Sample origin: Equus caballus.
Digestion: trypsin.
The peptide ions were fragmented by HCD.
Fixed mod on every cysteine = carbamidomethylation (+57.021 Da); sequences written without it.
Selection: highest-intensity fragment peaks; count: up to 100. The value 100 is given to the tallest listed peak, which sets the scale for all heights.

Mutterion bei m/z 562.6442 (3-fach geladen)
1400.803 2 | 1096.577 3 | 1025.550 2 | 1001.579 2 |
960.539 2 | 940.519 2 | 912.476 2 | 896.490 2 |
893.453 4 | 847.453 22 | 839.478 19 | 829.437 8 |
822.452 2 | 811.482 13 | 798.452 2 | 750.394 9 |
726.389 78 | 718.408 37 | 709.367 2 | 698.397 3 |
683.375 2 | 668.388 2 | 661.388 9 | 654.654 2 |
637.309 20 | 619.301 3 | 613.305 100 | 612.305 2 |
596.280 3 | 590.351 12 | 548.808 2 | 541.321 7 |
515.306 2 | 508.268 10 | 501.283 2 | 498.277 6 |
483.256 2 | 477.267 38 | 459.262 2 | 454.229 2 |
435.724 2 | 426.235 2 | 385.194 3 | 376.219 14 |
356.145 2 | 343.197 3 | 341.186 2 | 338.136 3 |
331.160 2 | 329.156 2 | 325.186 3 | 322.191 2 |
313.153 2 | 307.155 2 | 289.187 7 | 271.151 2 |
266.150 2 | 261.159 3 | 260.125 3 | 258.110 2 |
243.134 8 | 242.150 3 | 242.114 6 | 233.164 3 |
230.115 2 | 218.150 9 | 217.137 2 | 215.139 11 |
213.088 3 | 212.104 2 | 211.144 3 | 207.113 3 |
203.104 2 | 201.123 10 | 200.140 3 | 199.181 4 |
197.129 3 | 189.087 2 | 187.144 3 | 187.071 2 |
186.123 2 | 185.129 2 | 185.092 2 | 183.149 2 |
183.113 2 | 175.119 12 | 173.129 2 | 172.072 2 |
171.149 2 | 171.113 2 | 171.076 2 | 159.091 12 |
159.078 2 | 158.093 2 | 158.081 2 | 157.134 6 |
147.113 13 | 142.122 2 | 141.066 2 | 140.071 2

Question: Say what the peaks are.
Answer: 147.113 y1 +K, 218.150 y2 +A, 289.187 y3 +A, 376.219 y4 +S, 477.267 y5 +T, 590.351 y6 +I, 661.388 y7 +A, 718.408 y8 +G, 847.453 y9 +E, 960.539 y10 +L, 271.151 b2 +NR, 385.194 b3 +N, 498.277 b4 +L, 613.305 b5 +D, 307.155 b5^2+, 726.389 b6 +L, 839.478 b7 +L, 1096.577 b10 +EGA, 200.140 y2-H2O, 201.123 y2-NH3, 322.191 y7-H2O^2+, 829.437 y9-H2O, 596.280 b5-NH3, 709.367 b6-NH3, 822.452 b7-NH3, 698.397 a6, 811.482 a7, 141.066 internal-SA-H2O, 157.134 internal-AI-CO, 159.078 internal-SA, 171.076 internal-TS-H2O, 185.129 internal-AI, 187.071 internal-EG, 187.144 internal-IT-CO, 189.087 internal-TS, 197.129 internal-IT-H2O, 212.104 internal-SAA-H2O, 215.139 internal-IT, 230.115 internal-SAA, 242.114 internal-TSA-H2O, 242.150 internal-GAI, 243.134 internal-LE, 258.110 internal-EGA, 260.125 internal-TSA, 331.160 internal-TSAA, 343.197 internal-GAIT

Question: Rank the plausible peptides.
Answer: NRNLDLLEGAITSAAK
Confidence: almost certain